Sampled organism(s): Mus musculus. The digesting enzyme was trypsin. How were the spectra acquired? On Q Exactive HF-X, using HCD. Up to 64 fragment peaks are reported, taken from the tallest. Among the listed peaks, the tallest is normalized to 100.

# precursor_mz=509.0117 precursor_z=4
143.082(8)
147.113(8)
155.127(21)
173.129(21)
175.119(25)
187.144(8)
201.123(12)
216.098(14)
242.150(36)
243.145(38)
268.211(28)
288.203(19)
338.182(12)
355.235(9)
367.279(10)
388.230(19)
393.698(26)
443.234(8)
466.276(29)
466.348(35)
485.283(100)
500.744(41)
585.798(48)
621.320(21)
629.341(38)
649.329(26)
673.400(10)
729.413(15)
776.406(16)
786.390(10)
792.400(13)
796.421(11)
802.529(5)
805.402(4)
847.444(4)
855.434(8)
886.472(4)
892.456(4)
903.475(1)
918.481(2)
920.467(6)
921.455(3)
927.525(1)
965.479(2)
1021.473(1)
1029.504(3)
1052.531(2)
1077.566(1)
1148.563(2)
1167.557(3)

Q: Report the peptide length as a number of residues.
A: Peptide length = 16 residues.

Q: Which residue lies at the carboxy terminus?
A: K, that is, lysine.

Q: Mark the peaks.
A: y1 +K = 147.11, y3 +YR = 466.28, y4 +Y = 629.34, y5 +Y = 792.40, y7 +GA = 920.47, y9 +DL = 1148.56, b5 = 649.33, b6 +H = 786.39, b6++ = 393.70, b7++ +V = 443.23, b8++ +D = 500.74, b10++ +LG = 585.80, b11++ +A = 621.32, LGA internal = 242.15

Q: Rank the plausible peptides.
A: RYTVEHVDLGAYYYRK
ID confidence: 99%
Not ruled out: none in contention